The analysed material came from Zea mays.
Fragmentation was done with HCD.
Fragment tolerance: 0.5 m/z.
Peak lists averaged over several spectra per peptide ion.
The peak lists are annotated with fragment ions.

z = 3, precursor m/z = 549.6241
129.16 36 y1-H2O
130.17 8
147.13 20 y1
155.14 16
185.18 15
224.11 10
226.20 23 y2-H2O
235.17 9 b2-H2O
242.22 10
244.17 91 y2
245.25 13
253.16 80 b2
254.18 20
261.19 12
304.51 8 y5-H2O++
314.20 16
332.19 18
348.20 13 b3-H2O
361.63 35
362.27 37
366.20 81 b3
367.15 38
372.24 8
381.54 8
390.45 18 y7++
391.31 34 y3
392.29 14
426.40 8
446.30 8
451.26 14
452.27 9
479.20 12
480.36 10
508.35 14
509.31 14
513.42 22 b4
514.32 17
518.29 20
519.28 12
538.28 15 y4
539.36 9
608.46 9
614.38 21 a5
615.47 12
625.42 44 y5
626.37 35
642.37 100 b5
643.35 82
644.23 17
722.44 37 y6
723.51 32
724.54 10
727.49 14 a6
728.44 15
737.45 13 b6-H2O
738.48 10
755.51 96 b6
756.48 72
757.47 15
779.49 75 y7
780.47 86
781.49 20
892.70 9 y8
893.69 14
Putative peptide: DHIFELLGPSFFPK
Conf.: 99%
Modified residues: none
Bond coverage: 12 of 13
Stretches of unproven order: D1-H2